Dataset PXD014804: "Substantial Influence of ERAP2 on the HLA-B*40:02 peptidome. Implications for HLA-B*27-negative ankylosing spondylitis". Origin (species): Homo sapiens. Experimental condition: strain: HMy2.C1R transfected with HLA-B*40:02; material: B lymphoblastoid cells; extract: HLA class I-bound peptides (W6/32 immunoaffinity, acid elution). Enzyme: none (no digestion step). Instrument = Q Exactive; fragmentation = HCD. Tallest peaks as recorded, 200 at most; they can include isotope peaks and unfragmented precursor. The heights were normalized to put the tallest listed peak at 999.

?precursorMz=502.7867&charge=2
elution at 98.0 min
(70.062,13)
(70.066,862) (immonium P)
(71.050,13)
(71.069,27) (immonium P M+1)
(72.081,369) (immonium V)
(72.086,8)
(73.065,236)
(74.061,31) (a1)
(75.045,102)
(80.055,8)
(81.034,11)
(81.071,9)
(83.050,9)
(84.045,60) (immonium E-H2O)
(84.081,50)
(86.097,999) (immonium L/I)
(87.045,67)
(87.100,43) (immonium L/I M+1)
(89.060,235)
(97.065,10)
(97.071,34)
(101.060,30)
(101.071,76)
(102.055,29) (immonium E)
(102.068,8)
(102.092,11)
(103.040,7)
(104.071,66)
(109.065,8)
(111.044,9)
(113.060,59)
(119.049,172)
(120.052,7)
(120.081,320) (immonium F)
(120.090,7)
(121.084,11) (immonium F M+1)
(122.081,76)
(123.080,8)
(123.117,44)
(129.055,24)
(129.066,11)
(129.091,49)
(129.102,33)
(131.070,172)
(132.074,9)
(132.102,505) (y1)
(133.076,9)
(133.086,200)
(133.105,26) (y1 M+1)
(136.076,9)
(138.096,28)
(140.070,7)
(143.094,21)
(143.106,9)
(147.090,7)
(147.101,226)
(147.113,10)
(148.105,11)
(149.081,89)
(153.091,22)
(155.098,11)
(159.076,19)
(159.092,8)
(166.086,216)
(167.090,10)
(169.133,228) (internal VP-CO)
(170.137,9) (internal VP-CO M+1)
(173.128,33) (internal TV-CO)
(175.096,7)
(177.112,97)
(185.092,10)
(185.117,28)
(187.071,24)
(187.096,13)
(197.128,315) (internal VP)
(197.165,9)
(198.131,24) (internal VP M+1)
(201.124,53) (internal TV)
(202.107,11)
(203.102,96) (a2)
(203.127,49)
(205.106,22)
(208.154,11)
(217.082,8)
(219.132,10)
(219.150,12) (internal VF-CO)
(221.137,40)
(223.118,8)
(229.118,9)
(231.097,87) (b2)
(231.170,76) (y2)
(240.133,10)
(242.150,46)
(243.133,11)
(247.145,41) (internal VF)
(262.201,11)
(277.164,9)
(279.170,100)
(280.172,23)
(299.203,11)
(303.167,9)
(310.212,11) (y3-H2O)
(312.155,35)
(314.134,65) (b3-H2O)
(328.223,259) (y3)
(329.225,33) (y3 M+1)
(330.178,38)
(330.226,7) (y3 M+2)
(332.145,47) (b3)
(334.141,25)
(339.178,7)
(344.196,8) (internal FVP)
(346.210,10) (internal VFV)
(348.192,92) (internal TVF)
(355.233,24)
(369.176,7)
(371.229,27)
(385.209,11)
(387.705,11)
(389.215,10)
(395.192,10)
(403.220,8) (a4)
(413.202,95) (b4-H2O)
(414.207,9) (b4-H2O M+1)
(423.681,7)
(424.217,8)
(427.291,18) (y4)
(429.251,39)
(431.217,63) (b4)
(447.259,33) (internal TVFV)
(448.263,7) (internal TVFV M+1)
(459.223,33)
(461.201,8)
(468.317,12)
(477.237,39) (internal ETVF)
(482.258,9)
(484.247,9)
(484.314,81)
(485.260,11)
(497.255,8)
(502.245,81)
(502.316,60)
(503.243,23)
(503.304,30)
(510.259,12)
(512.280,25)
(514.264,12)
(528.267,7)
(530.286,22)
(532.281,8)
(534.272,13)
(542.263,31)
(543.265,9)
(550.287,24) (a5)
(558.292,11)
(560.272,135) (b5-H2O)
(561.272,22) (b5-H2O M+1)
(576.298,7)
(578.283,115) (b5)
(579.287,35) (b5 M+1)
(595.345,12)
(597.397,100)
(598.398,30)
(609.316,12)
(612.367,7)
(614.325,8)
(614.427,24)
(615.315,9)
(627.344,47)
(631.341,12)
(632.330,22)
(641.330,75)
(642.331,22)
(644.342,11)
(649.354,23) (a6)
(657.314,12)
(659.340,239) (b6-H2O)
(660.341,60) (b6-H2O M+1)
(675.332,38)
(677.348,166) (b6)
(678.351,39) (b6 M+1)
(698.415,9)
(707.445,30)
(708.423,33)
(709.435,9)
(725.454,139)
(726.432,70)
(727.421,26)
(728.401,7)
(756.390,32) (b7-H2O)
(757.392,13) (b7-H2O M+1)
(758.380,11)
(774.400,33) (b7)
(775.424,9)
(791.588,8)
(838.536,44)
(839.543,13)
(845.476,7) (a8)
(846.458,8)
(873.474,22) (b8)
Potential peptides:
* TETVFVPVI: 0.99
Formula: C48H77N9O14
Mass error: -0.2 ppm
Bonds covered: 7 of 8
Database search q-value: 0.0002
Protein: Protein transport protein Sec24C (SEC24C, P53992)
Observed mass: 1003.559 Da
Residues the ladder does not order: T1-E2